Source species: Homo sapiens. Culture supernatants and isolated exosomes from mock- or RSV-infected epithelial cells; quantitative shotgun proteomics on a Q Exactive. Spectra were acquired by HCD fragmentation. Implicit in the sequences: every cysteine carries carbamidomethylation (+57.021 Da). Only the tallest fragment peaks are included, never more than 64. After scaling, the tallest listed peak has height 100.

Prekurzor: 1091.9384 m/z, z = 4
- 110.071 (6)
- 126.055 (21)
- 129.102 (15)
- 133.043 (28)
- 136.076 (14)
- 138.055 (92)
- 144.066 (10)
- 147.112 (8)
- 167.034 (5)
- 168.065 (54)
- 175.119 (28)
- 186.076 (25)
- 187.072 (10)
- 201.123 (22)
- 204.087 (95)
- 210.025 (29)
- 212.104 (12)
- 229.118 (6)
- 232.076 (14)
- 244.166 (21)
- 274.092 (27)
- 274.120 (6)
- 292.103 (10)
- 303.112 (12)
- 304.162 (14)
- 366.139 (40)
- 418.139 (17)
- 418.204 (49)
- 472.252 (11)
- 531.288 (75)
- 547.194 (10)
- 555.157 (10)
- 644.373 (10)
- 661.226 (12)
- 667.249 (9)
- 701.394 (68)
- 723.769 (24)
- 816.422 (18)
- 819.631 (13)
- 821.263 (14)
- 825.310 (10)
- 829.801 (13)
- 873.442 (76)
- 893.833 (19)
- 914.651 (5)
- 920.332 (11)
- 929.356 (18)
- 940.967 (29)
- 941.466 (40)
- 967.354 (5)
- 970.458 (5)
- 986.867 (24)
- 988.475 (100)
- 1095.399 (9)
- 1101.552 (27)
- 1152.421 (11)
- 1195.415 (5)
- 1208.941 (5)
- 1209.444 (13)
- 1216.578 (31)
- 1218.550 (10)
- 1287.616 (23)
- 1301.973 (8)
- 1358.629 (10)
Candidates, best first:
1. DRCDNCPYNHNPDQADTDNNGEGDACAADIDGDGILNER isolated at M+1 (80%)
2. none of these (20%)
Fragment assignments: 175.119 y1 | 304.162 y2 | 418.204 y3 | 531.288 y4 | 644.373 y5 | 701.394 y6 | 816.422 y7 | 873.442 y8 | 988.475 y9 | 1101.552 y10 | 1216.578 y11 | 1287.616 y12 | 547.194 b4 | 661.226 b5 | 821.263 b6 | 1195.415 b9 | 723.769 b11(2+) | 829.801 b13(2+) | 893.833 b14(2+) | 929.356 b15(2+) | 986.867 b16(2+) | 1208.941 b20(2+) | 825.310 b21(3+) | 1301.973 b22(2+) | 970.458 y9-18 | 187.072 int(AD) | 201.123 int(DI-28) | 212.104 int(NP) | 229.118 int(DI) | 232.076 int(AC) | 303.112 int(ACA) | 418.139 int(DACA) | 110.071 imm H | 133.043 imm C(cam) | 136.076 imm Y | 1209.444 b20(2+) iso1